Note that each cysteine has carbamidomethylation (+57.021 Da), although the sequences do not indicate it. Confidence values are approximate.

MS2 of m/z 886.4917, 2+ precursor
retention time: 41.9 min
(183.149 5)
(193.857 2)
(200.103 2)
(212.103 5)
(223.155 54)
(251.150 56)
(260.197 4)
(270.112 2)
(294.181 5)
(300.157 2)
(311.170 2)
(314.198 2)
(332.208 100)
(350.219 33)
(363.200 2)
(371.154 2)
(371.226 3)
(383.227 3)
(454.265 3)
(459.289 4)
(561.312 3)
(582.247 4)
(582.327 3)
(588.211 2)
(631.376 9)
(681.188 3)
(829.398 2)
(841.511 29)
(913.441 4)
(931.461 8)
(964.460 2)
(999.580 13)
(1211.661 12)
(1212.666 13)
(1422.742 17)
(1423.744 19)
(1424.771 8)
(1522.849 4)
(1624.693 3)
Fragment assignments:
200.103 internal AQ
212.103 internal PN
223.155 a2+
251.150 b2+
260.197 y2+
311.170 internal VPN
332.208 b3-H2O+
350.219 b3+
371.154 internal PDGT
371.226 y3-NH3+
383.227 internal PITA
454.265 internal PITAA
459.289 y4+
561.312 b5+
582.247 internal PNPDGT
582.327 internal PITAAQ
631.376 y6+
841.511 y8+
931.461 b9+
999.580 y10+
1211.661 y12+
1212.666 y12+ isotope
1422.742 y14+
1423.744 y14+ isotope
Assignment: HIVPNPDGTPITAAQLK (99%)
Mass error: +3.4 ppm
Cleavages seen: 8 of 16
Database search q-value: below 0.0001
Organism: Leishmania mexicana
Precursor neutral mass: 1770.969 Da

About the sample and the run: Species: Leishmania mexicana MHOM/GT/2001/U1103. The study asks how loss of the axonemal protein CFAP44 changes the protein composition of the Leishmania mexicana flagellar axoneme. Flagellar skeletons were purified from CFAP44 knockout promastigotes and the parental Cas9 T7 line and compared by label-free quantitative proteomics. Promastigotes extracted with 1% octylglucoside, then 1M NaCl; flagellar skeletons purified by sucrose gradient centrifugation; FASP tryptic digestion; LC-MS/MS on Q Exactive; label-free quantitation (SINQ). The sample: strain: MHOM/GT/2001/U1103 Cas9 T7; material: flagellar skeletons (axonemes) of promastigotes; genotype: parental (Cas9 T7); extract: detergent- and salt-insoluble flagellar skeleton fraction. Protein cleavage by trypsin. The spectra come from Q Exactive, and fragmentation was by HCD.